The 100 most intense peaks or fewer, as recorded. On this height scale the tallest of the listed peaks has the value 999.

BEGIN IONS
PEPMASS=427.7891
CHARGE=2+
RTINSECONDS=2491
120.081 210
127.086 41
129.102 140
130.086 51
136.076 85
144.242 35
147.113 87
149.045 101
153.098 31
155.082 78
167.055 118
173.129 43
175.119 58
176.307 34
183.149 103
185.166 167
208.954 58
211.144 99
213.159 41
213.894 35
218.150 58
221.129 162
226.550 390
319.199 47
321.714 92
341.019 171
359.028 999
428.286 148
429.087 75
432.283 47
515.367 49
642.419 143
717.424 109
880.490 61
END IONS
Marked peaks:
147.113  y1
218.150  y2
319.199  y3
432.283  y4
642.419  y6
321.714  y6^2
213.159  b2
129.102  y1-H2O
130.086  y1-NH3
185.166  a2
Top hit: IVPIITAK - high
Mass error: -0.0 ppm; Explained intensity: 21%; Bonds covered: 5 of 7

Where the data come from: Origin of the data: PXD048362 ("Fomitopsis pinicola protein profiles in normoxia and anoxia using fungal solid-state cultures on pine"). Sample origin: Fomitopsis pinicola. Proteolytic enzyme: trypsin. The mass spectrometer used for acquisition was Orbitrap Exploris 480.